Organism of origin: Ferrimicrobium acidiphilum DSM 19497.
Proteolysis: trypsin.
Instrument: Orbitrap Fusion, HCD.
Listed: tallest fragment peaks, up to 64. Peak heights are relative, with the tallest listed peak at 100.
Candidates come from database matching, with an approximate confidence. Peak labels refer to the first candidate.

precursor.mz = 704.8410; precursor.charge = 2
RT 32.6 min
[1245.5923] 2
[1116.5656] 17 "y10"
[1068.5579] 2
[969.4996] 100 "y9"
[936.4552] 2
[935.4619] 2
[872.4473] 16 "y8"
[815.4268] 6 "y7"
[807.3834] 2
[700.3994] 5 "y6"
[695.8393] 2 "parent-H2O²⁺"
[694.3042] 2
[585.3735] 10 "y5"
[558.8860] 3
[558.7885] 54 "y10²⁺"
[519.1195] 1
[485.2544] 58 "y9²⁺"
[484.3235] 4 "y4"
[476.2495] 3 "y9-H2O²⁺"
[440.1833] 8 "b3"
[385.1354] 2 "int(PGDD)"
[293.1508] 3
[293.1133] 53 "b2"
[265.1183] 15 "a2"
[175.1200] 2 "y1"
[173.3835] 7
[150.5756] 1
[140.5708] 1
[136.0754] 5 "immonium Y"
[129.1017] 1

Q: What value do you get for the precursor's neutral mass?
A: 1407.667 Da = 2 × (m/z − 1.00728).

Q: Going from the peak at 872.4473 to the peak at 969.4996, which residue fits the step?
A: The residue mass of proline (P) is 97.0528, which matches the gap of 97.0523.

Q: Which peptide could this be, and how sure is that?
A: YEFPGDDTPIVR
Probability: 99%
Lower-ranked matches: n/a

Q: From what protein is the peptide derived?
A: Elongation factor Tu (tuf, A0A0D8FWX0), residues 162 to 173.